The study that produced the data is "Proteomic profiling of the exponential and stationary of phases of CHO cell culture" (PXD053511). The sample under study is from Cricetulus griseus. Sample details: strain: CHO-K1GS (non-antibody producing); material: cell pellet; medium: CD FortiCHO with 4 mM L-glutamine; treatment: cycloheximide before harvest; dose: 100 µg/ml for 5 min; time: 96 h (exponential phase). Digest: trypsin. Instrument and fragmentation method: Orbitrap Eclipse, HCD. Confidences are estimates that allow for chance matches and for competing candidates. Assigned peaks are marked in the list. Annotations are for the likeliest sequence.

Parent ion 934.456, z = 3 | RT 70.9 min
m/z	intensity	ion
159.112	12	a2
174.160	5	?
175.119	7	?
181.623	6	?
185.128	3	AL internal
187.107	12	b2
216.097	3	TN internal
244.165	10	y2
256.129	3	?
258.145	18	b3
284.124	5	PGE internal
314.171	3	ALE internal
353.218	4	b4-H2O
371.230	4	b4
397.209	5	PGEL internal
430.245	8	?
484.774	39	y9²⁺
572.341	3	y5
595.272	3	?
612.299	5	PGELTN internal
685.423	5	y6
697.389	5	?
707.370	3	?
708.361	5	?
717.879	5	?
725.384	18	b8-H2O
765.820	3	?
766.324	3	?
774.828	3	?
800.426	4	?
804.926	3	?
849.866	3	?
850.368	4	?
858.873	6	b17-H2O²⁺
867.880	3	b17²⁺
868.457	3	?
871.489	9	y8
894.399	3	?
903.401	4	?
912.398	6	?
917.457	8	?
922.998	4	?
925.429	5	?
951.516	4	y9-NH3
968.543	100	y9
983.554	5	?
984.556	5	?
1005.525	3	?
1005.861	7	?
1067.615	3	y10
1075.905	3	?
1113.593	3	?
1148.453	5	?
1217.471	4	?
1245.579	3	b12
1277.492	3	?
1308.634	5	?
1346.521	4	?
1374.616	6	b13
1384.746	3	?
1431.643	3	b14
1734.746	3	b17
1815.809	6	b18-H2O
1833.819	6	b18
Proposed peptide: SVALESGVYHDSEGTDSVPGELTNLPK
Assignment confidence: 0.90
Chemical formula: C120H189N31O46
Calculated monoisotopic mass: 2800.3403 Da
Explained intensity: 66%
Bonds covered: 12 of 26
Protein: Shugoshin 2 isoform X2 (Sgo2, A0A9J7FB32)
Location: 961-987
Measured neutral mass: 2800.346 Da
Residues the ladder does not order: S1-V2, E5-S12, T15-S17, G20-E21, T23-L25, P26-K27